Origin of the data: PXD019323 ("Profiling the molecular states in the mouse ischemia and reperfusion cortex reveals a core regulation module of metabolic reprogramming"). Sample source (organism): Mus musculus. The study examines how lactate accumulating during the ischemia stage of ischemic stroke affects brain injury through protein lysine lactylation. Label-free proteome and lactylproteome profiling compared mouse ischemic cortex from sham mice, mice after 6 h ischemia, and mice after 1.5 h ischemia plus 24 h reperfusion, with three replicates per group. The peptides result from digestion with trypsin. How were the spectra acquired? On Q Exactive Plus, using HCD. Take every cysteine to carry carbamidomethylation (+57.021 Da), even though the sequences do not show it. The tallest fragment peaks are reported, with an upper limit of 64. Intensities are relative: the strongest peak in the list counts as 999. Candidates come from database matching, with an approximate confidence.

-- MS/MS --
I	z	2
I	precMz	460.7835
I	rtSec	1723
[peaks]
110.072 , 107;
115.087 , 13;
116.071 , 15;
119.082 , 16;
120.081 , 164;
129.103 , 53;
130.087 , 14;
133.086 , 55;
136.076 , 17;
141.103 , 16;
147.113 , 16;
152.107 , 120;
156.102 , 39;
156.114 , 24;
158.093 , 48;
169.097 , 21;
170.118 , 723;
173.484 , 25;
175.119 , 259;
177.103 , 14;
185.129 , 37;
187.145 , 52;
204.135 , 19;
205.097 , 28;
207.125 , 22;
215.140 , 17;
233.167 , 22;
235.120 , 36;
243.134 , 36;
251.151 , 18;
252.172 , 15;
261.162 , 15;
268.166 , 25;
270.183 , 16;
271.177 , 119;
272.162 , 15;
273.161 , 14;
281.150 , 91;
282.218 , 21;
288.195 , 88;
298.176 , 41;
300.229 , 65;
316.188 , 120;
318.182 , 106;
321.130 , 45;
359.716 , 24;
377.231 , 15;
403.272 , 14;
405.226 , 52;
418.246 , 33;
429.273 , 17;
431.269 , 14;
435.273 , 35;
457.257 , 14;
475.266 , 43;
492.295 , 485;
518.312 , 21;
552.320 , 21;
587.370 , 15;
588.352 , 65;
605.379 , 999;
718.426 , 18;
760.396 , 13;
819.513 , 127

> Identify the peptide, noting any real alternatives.
TK[+86.0368]LGFLR 0.90

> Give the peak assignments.
605.379 (y5) | 492.295 (y4) | 175.119 (y1) | 120.081 (imm(F)) | 819.513 (y6) | 316.188 (b2) | 271.177 (y2-NH3) | 318.182 (int. LGF) | 288.195 (a2) | 588.352 (y5-NH3) | 158.093 (y1-NH3) | 475.266 (y4-NH3) | 298.176 (b2-H2O) | 435.273 (y3) | 418.246 (y3-NH3) | 205.097 (int. GF) | 233.167 (int. FL-CO) | 429.273 (b3) | 261.162 (int. FL) | 177.103 (int. GF-CO) | 431.269 (int. LGFL)